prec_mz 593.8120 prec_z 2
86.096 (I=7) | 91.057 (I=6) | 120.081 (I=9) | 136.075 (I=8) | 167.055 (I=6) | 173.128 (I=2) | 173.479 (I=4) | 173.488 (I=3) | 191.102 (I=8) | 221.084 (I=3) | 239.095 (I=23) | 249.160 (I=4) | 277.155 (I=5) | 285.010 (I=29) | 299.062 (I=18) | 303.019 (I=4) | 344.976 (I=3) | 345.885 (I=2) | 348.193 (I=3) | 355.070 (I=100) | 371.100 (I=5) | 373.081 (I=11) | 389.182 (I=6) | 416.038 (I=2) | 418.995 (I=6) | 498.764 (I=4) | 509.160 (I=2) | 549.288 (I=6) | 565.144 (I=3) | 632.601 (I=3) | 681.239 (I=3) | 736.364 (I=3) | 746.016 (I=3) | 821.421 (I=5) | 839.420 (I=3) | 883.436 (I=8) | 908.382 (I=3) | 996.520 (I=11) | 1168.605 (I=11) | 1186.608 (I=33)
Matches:
- YLAPYQFLTA (99%)
Matched intensity: 28% | Backbone bonds with an ion: 5 of 9 | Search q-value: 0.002 | Species: Homo sapiens
Interpreted peaks: y2 (191.10), y7 (839.42), b2 (277.16), b3 (348.19), b6 (736.36), b7 (883.44), b8 (996.52), y7-H2O (821.42), a2 (249.16), p (1186.61), Imm-L/I (86.10), Imm-F (120.08), Imm-Y (136.08)

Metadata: Sample from Homo sapiens. No protease step here; the peptides were measured undigested. Instrument for these spectra: Orbitrap Fusion.